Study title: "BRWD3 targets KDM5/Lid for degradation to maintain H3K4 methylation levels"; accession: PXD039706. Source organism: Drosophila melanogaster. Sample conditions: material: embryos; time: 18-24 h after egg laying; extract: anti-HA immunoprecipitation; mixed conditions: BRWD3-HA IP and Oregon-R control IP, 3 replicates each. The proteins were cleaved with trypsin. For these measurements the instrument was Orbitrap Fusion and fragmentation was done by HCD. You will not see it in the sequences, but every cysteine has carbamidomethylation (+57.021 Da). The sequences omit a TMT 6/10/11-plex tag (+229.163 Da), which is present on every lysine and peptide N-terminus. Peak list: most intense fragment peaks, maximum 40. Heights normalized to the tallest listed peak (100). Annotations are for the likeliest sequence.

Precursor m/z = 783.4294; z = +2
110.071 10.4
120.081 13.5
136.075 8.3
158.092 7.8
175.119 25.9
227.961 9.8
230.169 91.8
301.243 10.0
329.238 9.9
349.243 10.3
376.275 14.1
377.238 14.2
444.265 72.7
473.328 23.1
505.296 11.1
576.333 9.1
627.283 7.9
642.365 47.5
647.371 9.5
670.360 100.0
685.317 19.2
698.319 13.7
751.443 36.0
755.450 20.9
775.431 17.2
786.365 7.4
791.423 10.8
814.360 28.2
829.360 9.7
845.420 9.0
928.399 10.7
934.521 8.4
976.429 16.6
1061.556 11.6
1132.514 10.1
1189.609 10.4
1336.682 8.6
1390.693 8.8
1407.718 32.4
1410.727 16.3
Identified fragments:
ion	m/z
imm. F	120.081
imm. Y	136.075
y1-17	158.092
y1	175.119
tag ion	230.169
a1	349.243
b1	377.238
b2	505.296
b3	576.333
b4	647.371
b5	775.431
Leading candidate: FQAAQPIGYQGR with an M+1 precursor
Reliability: 0.80
Not ruled out: none of these (confidence 0.20)